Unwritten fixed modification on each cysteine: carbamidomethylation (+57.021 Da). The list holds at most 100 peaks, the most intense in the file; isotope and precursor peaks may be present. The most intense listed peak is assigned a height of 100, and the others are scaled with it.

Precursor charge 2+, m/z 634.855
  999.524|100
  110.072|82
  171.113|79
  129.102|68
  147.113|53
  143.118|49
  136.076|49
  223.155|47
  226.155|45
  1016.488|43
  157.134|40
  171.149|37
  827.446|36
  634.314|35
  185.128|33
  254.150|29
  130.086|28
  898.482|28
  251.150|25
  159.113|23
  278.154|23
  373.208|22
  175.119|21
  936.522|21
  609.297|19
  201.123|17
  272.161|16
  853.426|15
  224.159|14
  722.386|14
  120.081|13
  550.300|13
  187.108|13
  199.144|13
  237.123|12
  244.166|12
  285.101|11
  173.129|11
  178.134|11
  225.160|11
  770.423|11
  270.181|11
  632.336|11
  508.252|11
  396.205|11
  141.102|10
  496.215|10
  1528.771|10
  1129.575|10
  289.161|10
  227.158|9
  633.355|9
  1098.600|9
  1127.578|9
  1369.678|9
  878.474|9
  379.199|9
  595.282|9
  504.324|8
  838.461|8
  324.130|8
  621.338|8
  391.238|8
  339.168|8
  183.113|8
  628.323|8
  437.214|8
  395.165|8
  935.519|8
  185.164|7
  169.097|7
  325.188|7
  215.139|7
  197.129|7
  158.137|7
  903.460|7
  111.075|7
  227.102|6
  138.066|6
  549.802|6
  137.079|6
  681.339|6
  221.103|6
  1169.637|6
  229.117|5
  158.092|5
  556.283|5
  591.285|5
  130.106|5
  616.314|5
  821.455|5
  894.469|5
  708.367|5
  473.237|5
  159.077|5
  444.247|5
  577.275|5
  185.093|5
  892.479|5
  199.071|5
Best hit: VAVTAGHEILMK (prob. 99%)
Modified residues: none
Explained intensity: 41%
Marked peaks:
imm H: 110.072
imm H isotope: 111.075
y1-H2O: 129.102
y1-NH3: 130.086
y1-H2O isotope: 130.106
a2: 143.118
y1: 147.113
b2: 171.113
internal-AVT-H2O: 254.150
b3: 270.181
internal-AVT: 272.161
y2: 278.154
internal-GHE: 324.130
y3: 391.238
internal-AGHE: 395.165
internal-GHEI: 437.214
y4: 504.324
y10 2+: 549.802
y6: 770.423
y7: 827.446
b9: 878.474
y8: 898.482
y9: 999.524
y10: 1098.600
y11: 1169.637

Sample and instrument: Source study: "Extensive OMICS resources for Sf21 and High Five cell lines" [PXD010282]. Species listed for the study: Spodoptera frugiperda and Trichoplusia ni. The sample: strain: Sf21; material: cells; extract: tryptic peptides, high pH reversed-phase prefractionated; method: MaxQuant Andromeda peak list, HCD FTMS. Proteins were subjected to digestion with trypsin. These are deconvoluted peaks, so an ion of higher charge, the precursor included, can appear at its 1+ m/z.